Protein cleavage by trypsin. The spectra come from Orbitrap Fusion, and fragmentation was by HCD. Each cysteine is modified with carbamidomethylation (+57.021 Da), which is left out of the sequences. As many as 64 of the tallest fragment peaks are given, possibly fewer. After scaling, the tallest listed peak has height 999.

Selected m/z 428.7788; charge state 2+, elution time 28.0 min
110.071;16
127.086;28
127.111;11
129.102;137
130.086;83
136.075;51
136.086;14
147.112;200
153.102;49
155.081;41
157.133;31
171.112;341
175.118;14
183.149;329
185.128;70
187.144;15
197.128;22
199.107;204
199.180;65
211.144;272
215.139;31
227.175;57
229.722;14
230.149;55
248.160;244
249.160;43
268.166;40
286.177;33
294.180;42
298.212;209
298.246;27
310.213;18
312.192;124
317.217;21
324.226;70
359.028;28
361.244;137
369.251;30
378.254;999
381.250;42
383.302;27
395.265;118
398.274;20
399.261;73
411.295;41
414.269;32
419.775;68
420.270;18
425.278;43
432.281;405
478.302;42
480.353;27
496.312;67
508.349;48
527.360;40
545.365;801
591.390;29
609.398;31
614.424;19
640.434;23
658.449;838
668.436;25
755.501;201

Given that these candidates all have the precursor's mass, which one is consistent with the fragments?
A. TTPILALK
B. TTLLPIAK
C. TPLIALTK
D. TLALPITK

Candidate C.

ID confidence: 0.99
Ions assigned: {"y1-H2O": 129.102, "y1-NH3": 130.086, "y1": 147.112, "internal-IA-CO": 157.133, "a2": 171.112, "internal-PL-CO": 183.149, "internal-IA": 185.128, "internal-LT-CO": 187.144, "internal-LT-H2O": 197.128, "b2": 199.107, "internal-LI-CO": 199.180, "internal-PL": 211.144, "internal-LT": 215.139, "internal-LI": 227.175, "y2-H2O": 230.149, "y2": 248.160, "internal-ALT-H2O": 268.166, "internal-ALT": 286.177, "b3-H2O": 294.180, "internal-LIA": 298.212, "b3": 312.192, "internal-PLI": 324.226, "y3": 361.244, "y7-H2O^2": 369.251, "y7^2": 378.254, "internal-PLIA": 395.265, "internal-IALT": 399.261, "internal-LIAL": 411.295, "y4-H2O": 414.269, "p-H2O^2": 419.775, "b4": 425.278, "y4": 432.281, "b5-H2O": 478.302, "b5": 496.312, "internal-PLIAL": 508.349, "y5": 545.365, "b6-H2O": 591.390, "b6": 609.398, "y6-H2O": 640.434, "y6": 658.449, "y7": 755.501}